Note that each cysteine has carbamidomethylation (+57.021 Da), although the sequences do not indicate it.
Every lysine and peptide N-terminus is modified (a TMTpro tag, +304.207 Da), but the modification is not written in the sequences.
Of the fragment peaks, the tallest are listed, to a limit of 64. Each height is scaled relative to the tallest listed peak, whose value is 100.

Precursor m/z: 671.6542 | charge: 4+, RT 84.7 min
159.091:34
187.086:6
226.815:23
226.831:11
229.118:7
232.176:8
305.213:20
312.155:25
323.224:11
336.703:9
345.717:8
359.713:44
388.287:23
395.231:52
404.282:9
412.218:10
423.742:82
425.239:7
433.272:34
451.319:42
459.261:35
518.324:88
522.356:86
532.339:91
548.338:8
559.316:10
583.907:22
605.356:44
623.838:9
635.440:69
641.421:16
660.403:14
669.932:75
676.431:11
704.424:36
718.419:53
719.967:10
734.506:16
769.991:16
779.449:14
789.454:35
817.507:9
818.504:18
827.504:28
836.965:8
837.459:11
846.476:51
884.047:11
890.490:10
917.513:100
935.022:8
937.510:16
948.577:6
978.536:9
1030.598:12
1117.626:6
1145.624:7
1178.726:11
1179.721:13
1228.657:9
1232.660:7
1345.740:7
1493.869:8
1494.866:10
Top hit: QVWAGAIDTVGDKVLAK 0.99
Molecular formula: C104[13C]21H206N24[15N]6O33 | Monoisotopic mass: 2682.5890 Da | Error: -0.5 ppm | Share of listed intensity explained: 60% | Residues whose order the peaks leave open: T9-V10
Annotated peaks: 159.091 = immonium W | 229.118 = int. ID | 305.213 = tag ion | 433.272 = b1+ | 451.319 = y1+ | 522.356 = y2+ | 532.339 = b2+ | 548.338 = int. DK | 583.907 = y5++ | 605.356 = int. GDK | 635.440 = y3+ | 641.421 = y6++ | 669.932 = y7++ | 704.424 = int. VGDK | 718.419 = b3+ | 734.506 = y4+ | 769.991 = y9++ | 789.454 = b4+ | 818.504 = y10-H2O++ | 827.504 = y10++ | 846.476 = b5+ | 884.047 = y11++ | 917.513 = b6+ | 1030.598 = b7+ | 1117.626 = a8+ | 1145.624 = b8+ | 1228.657 = b9-H2O+ | 1345.740 = b10+

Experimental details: Digestion of the proteins employed trypsin. Tandem mass spectra were obtained on Orbitrap Fusion Lumos.